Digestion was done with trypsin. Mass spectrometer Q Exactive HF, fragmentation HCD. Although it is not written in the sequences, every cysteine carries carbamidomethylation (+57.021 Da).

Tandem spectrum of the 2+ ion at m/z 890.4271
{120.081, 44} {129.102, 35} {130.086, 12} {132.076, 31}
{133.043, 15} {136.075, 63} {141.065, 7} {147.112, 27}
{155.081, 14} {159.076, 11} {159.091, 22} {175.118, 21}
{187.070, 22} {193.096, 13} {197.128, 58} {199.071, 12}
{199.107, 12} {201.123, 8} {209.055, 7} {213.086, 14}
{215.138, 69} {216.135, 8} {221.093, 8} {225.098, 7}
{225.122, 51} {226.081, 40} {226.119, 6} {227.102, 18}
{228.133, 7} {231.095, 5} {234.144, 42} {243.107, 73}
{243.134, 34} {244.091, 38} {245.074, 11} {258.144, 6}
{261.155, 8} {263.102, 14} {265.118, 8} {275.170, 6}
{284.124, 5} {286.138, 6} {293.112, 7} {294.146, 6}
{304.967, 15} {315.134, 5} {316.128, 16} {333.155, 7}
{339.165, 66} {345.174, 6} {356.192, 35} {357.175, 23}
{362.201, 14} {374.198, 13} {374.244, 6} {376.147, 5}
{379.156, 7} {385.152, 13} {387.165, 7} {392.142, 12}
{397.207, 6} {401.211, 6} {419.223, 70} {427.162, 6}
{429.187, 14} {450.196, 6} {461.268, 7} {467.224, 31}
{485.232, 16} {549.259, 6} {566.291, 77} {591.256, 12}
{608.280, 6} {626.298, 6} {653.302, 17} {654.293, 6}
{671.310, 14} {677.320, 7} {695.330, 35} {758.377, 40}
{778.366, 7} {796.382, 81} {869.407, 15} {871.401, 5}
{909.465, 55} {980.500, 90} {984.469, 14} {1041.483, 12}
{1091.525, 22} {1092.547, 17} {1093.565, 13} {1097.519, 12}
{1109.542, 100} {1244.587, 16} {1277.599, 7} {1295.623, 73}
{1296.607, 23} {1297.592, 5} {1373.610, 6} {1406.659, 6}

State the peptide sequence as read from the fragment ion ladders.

For precursor m/z 890.4271 and charge 2+: neutral mass 1778.840 Da.

y series (read from the C-terminus; start 19.018, water plus a proton):
y1 147.112: +128.094 = K
y2 234.144: +87.032 = S
y3 362.201: +128.057 = Q
y4 419.223: +57.022 = G
y5 566.291: +147.068 = F
y6 695.330: +129.039 = E
y7 796.382: +101.052 = T
y8 909.465: +113.083 = L/I
y9 980.500: +71.035 = A
y10 1109.542: +129.042 = E
y11 1295.623: +186.081 = W
From the final y ion to the full peptide (MH+): 484.22 = residues not identified by this step

With a proton (1.007) as the starting point, the b ladder from the N-terminus reads:
b2 243.134: +242.127 = a gap that may be E + L/I, or K + N (this step gives no order)
b3 357.175: +114.041 = N
b4 485.232: +128.057 = Q
b5 671.310: +186.078 = W
b? 984.469: +313.159 = residues not identified by this step

What the steps support is <gap 242.127>NQWEALTEFGQSK; they leave the rest open. Mass does not tell L from I, so L stands for either.

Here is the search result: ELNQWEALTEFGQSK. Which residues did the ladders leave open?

The gap of 242.127 is EL, calculated 242.127.
Peptide mass: 1778.848 Da (calculated).

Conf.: very high
Peak labels: immonium F at 120.081; y1-H2O+ at 129.102; y1-NH3+ at 130.086; y1+ at 147.112; immonium W at 159.091; internal-TE-H2O at 213.086; a2+ at 215.138; y2-H2O+ at 216.135; b2-H2O+ at 225.122; internal-LN at 228.133; internal-TE at 231.095; y2+ at 234.144; internal-NQ at 243.107; b2+ at 243.134; internal-WE at 316.128; internal-FGQ at 333.155; b3-H2O+ at 339.165; y3-NH3+ at 345.174; internal-LNQ at 356.192; b3+ at 357.175; y3+ at 362.201; internal-WEA at 387.165; y4-H2O+ at 401.211; y4+ at 419.223; internal-NQW at 429.187; b4-H2O+ at 467.224; b4+ at 485.232; y5-NH3+ at 549.259; y5+ at 566.291; b5-H2O+ at 653.302; b5-NH3+ at 654.293; b5+ at 671.310; y6-H2O+ at 677.320; y6+ at 695.330; y7-H2O+ at 778.366; y7+ at 796.382; y8+ at 909.465; y9+ at 980.500; b8+ at 984.469; y10-H2O+ at 1091.525; y10+ at 1109.542; y11-H2O+ at 1277.599; y11+ at 1295.623; y12-NH3+ at 1406.659
Apparently also in the isolation window: DAGYEFDICFTSVQK (2+, m/z 890.39): b2+ at 187.070; b3+ at 244.091; y2+ at 275.170; y4+ at 461.268; y9+ at 1097.519; y10+ at 1244.587